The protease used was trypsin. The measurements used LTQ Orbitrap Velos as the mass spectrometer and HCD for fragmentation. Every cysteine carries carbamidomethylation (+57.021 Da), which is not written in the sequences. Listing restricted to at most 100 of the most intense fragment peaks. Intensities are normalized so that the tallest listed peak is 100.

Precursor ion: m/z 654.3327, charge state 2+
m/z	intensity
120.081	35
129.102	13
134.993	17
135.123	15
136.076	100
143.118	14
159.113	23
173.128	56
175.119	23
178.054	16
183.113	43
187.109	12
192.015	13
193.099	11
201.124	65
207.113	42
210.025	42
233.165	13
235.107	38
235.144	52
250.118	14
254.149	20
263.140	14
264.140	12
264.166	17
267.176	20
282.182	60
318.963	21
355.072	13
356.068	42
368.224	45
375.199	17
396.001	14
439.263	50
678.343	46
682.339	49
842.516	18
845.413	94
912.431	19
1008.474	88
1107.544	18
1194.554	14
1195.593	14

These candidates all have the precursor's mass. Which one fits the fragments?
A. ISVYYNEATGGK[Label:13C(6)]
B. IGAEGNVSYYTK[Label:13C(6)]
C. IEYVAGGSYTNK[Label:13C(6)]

A = ISVYYNEATGGK[Label:13C(6)].

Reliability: 99%
Fragment ions:
135.123 → y1-18
136.076 → Imm-Y
159.113 → int(SV-28)
173.128 → a2
183.113 → b2-18
187.109 → int(SV)
201.124 → b2
235.144 → int(VY-28)
263.140 → int(VY)
267.176 → y3
282.182 → b3-18
368.224 → y4
439.263 → y5
682.339 → y7
845.413 → y8
1008.474 → y9
1107.544 → y10